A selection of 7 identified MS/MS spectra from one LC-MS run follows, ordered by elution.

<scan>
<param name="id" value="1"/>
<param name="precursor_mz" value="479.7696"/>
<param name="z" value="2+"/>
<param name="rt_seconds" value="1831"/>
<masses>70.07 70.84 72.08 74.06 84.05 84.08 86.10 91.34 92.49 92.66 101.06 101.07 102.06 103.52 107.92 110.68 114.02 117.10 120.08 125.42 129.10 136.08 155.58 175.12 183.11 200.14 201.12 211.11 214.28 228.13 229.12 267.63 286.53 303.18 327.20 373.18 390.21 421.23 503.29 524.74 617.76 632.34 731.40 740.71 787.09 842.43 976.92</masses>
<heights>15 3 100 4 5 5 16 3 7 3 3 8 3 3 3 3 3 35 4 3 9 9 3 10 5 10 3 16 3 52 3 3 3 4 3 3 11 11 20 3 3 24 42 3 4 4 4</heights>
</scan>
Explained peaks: y1 +R (175.12), y2 +Q (303.18), y3 +S (390.21), y4 +L (503.29), y5 +E (632.34), y6 +V (731.40), b2 +VQ (228.13), b3 +V (327.20), y3-NH3 (373.18), y7-NH3 (842.43), y7-H2O++ (421.23), b2-NH3 (211.11), a2 (200.14), internal LS-H2O (183.11), internal LS (201.12), internal VE (229.12), immonium V (72.08), immonium E-H2O (84.05), immonium L/I (86.10), immonium Q (101.07), immonium E (102.06)
Sequence: VQVELSQR
Reliability: 0.99

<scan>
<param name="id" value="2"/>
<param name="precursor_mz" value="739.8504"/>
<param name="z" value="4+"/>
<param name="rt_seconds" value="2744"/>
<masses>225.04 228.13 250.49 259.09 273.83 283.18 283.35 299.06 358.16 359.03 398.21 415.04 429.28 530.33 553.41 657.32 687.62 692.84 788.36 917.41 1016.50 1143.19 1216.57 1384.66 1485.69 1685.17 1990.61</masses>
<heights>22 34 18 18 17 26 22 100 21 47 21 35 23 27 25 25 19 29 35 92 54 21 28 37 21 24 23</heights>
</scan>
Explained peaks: y4 (429.28), y5 +T (530.33), y10 (1016.50), y12 +AE (1216.57), y14 +PA (1384.66), y14++ (692.84), b6 (657.32), b7 +M (788.36), b8 +E (917.41), internal VQ (228.13), internal EE (259.09), internal PGK (283.18), internal VEE (358.16)
Sequence: KQAAEEMEVQVEEAPAAENGAEDTPGKK
Reliability: 0.90

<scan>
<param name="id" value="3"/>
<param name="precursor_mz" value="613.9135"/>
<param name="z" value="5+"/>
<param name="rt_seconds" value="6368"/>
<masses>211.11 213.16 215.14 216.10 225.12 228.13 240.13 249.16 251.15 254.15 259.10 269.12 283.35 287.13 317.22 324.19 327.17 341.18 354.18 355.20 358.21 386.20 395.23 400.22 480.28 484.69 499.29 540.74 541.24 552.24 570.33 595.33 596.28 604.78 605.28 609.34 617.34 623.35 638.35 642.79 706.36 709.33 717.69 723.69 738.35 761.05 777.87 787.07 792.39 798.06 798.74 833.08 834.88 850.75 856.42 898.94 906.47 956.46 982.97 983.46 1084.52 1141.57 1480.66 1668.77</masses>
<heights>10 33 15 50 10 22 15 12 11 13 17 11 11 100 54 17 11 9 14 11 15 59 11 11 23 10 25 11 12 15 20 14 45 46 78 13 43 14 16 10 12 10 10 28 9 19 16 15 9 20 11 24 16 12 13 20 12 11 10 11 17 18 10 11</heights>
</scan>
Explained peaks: y3 +LGK (317.22), y4 +Y (480.28), y5 +H (617.34), y13 (1668.77), y13++ (834.88), y14++ +K (898.94), y18++ (1084.52), y19+++ +L (761.05), y22+++ +ASQ (856.42), b3 +SAQ (287.13), b4 +V (386.20), b5 +L (499.29), b6 +A (570.33), b3-H2O (269.12), a4 (358.21), internal GNS (259.10), internal LASQ (400.22)
Sequence: SAQVLASQLGNSLKDEEMYRIDHYLGK
Reliability: 0.90

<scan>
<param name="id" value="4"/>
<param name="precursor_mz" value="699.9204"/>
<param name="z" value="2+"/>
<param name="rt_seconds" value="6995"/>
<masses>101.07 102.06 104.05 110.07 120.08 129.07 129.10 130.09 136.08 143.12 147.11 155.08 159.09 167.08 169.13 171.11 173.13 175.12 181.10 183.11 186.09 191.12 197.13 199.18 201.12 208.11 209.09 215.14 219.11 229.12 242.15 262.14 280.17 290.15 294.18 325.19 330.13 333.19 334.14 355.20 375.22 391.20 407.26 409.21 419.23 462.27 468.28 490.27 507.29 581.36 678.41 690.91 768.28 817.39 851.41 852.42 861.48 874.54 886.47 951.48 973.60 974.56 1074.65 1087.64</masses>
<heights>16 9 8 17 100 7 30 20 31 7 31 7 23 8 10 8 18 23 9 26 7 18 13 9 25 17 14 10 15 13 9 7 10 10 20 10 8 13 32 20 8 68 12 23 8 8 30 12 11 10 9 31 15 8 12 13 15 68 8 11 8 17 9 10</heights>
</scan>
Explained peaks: y1 +K (147.11), y2 +F (294.18), y3 +I (407.26), y6 +SAL (678.41), y8 +PV (874.54), y9 +V (973.60), y10 +T (1074.65), b3 +QPV (325.19), y1-H2O (129.10), y1-NH3 (130.09), b2-H2O (208.11), b2-NH3 (209.09), b4-NH3 (409.21), b5-H2O (507.29), b9-H2O (861.48), b10-H2O (974.56), b11-H2O (1087.64), a1 (101.07), precursor-H2O++ (690.91), internal PVSA (355.20), internal PVSAL (468.28), internal PVSALI (581.36), immonium F (120.08)
Sequence: QPVTVPVSALIFK
Reliability: 0.99

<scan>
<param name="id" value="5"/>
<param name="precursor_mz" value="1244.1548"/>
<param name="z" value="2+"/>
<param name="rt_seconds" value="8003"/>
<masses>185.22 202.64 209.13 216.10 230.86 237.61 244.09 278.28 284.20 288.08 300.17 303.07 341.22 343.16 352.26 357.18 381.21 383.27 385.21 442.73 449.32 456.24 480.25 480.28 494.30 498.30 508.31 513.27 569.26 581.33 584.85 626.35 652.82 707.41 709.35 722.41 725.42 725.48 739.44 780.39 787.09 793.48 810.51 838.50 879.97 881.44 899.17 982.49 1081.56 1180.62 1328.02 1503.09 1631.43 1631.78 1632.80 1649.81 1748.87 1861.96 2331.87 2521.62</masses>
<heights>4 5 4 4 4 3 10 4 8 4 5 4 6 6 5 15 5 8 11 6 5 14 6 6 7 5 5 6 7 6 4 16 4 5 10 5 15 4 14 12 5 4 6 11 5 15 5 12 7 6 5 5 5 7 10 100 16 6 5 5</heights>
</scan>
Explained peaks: y4 (480.25), y6 +TQ (709.35), y7 +A (780.39), y8 +T (881.44), y9 +T (982.49), y10 +V (1081.56), y11 +V (1180.62), y15 (1649.81), y16 +V (1748.87), y17 +L (1861.96), b3 +IGL (284.20), b4 +V (383.27), b5 +D (498.30), b6 +Q (626.35), b7 +L (739.44), b8 +V (838.50), y15-H2O (1631.78), b5-H2O (480.28), b7-NH3 (722.41), a8 (810.51), internal DQ-CO (216.10), internal DQ (244.09), internal QLV (341.22), internal VDQ (343.16), internal DQL (357.18), internal GLVD (385.21), internal LVDQ (456.24), internal PEDQV (569.26)
Sequence: IGLVDQLVPEDQVVTTATQTMTK
Reliability: 0.99

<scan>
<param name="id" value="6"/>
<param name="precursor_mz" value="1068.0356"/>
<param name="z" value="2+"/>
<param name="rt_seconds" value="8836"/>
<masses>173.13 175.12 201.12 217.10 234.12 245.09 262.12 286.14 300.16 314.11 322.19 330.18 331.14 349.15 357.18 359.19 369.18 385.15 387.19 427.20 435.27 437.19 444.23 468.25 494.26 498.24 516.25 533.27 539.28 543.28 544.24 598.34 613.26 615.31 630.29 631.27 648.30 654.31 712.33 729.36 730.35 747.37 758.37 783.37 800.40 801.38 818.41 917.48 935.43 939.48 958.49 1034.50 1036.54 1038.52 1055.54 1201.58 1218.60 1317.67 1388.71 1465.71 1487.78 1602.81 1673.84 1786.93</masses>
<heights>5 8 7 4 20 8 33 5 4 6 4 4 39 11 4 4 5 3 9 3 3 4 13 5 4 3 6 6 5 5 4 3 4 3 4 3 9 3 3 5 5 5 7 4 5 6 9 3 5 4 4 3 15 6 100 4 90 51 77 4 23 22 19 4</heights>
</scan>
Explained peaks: y1 +R (175.12), y2 +F (322.19), y3 +L (435.27), y4 +Y (598.34), y5 +C[+57.0215] (758.37), y7 +SI (958.49), y8 +P (1055.54), y9 +Y (1218.60), y10 +V (1317.67), y11 +A (1388.71), y12 +V (1487.78), y13 +D (1602.81), y14 +A (1673.84), y15 +L (1786.93), b2 +NF (262.12), b3 +S (349.15), b5 +LA (533.27), b6 +D (648.30), b7 +V (747.37), b8 +A (818.41), b9 +V (917.48), y8-NH3 (1038.52), y9-NH3 (1201.58), b2-NH3 (245.09), b3-H2O (331.14), b4-H2O (444.23), b5-NH3 (516.25), b6-H2O (630.29), b6-NH3 (631.27), b7-H2O (729.36), b7-NH3 (730.35), b8-H2O (800.40), b8-NH3 (801.38), a2 (234.12), internal SL-CO (173.13), internal SL (201.12), internal ADV (286.14), internal LAD (300.16), internal ADVA (357.18), internal SLAD (387.19), internal IC[+57.0215]Y (437.19)
Sequence: NFSLADVAVYPSIC[+57.0215]YLFR
Reliability: 0.99
Further peaks fit a co-eluting peptide: NPVNYFAEVEQLAFDPSNMPPGIEPSPDK, charge 3, m/z 1068.17; its peaks: y3 (359.19), y5 (543.28), b8 (935.43), y9 (939.48), b9 (1034.50), y10 (1036.54), y14 (1465.71)

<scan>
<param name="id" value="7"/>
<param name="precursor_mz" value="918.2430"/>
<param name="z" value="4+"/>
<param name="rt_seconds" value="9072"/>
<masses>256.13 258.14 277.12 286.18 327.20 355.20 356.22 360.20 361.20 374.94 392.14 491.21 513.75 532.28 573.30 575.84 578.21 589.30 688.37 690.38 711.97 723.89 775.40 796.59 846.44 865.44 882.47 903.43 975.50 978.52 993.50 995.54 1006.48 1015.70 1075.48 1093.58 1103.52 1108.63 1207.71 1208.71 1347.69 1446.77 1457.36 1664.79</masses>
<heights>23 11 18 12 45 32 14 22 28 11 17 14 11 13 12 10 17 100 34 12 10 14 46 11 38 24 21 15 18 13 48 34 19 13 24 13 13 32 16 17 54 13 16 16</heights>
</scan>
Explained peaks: y3 +GQR (360.20), y5 +TA (532.28), y6 +G (589.30), y7 +V (688.37), y8 +S (775.40), y9 +A (846.44), y10 +F (993.50), y14 (1347.69), y15 +V (1446.77), y15++ (723.89), b3 +LLE (356.22), b9 (882.47), b10 +I (995.54), b11 +I (1108.63), b12 +V (1207.71), y10-H2O (975.50), y12-H2O++ (573.30), b9-NH3 (865.44), b10-NH3 (978.52), internal PSA (256.13), internal SAV (258.14), internal FE (277.12), internal NLV (327.20), internal VPSA (355.20), internal FED (392.14), internal VFED (491.21), b12 isotope (1208.71)
Sequence: LLELGGNNAIIVFEDADLNLVVPSAVFASVGTAGQR
Reliability: 0.90

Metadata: The origin of the sample is Dicentrarchus labrax. Conditions of this sample: material: liver; time: 85 days of feeding. Proteolysis: trypsin. MS used: Q Exactive.